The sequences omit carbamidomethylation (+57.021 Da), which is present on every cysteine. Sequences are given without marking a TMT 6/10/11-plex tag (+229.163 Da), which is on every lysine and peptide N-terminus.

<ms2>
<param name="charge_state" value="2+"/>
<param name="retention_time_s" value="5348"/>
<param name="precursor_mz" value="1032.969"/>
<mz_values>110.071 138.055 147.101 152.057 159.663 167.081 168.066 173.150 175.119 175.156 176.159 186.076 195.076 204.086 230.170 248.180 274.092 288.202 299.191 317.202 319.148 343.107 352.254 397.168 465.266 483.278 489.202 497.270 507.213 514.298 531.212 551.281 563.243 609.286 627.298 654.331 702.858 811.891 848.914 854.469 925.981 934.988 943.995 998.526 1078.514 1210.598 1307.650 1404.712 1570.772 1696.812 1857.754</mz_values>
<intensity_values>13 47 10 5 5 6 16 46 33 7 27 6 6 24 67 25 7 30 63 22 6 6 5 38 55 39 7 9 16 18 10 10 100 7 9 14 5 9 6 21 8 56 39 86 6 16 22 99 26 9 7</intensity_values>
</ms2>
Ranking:
#1 S[Phospho]PS[Phospho]PPPDGSPAATPEIR (0.99)
Mods: phosphorylation on S1 and phosphorylation on S3
Formula: C80[13C]4H136N21[15N]O34P2
Calculated mass: 2063.9169 Da
Cleavages seen: 9 of 16
Protein match: Myc box-dependent-interacting protein 1 (Bin1, O08539)
Taxon: Mus musculus
Neutral mass: 2063.923 Da
Ions assigned: y(1) at 175.119; tag ion at 230.170; y(2) at 288.202; b(1) at 397.168; y(4)-NH3 at 497.270; y(4) at 514.298; b(3)-H3PO4 at 563.243; y(13)(2+) at 654.331; y(14)(2+) at 702.858; y(8) at 854.469; y(10) at 998.526; y(12) at 1210.598; y(13) at 1307.650; y(14) at 1404.712; y(16)-H3PO4 at 1570.772

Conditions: Sample source (organism): Mus musculus. The sample: method: TMT labelled, phosphopeptide enrichment, LC-MS/MS. Cleavage enzyme: trypsin. Fragmentation mode: HCD.